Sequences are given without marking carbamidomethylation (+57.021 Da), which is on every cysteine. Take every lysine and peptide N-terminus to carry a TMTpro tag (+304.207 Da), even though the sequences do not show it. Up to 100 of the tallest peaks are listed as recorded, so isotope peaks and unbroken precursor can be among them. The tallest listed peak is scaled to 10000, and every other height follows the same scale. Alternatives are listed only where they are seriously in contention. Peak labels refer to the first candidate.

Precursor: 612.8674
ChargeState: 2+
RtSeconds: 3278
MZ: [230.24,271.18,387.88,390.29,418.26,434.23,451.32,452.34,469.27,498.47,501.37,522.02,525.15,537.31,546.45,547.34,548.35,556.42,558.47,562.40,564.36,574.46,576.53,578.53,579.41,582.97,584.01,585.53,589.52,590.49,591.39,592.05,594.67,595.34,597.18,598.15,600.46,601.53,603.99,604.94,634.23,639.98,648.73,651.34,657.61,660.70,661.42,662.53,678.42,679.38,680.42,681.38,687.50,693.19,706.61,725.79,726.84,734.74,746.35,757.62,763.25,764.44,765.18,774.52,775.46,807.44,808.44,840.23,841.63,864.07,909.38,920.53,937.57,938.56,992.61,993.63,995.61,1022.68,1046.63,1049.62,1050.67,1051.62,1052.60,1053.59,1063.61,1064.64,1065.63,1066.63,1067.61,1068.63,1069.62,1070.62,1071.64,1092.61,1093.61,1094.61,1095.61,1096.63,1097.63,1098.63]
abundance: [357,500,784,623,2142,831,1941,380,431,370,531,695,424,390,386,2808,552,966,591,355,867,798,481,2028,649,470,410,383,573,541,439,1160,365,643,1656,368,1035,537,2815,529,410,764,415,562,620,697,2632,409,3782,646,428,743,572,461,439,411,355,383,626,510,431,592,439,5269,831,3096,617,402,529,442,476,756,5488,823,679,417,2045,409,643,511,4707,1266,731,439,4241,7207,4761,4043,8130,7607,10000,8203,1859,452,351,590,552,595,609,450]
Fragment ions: y3 +YIR at 451.32, y4 +I at 564.36, y5 +N at 678.42, y6 +E at 807.44, b1 +I at 418.26, b2 +E at 547.34, b3 +N at 661.42, b4 +I at 774.52, b5 +Y at 937.57, b6 +I at 1050.67, y2-NH3 at 271.18, y3-NH3 at 434.23, b5-NH3 at 920.53, a1 at 390.29, a6 at 1022.68, prec-H2O++ at 603.99, y3 isotope at 452.34, b2 isotope at 548.35, b3 isotope at 662.53, y5 isotope at 679.38, b4 isotope at 775.46, y6 isotope at 808.44, b5 isotope at 938.56, b6 isotope at 1051.62
What it could be:
1. IENIYIR	very strong
PTMs: only the fixed ones
Chemical formula: C50[13C]7H94N12[15N]2O15
Calculated monoisotopic mass: 1223.7199 Da
Mass error: +0.3 ppm
Intensity explained: 31%
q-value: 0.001
Protein: Long-chain-fatty-acid--CoA ligase 6 (ACSL6, Q9UKU0)
Protein's organism: Homo sapiens
Neutral mass: 1223.720 Da
Order not fixed by the main ion series: none

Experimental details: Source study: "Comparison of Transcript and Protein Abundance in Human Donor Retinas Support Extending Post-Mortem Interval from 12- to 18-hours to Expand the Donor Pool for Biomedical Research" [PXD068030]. Biological source: Homo sapiens. Protein digestion was performed with trypsin. Precursors were fragmented using CID; instrument: Orbitrap Eclipse. MS2 resolution: low (0.5 m/z tolerance).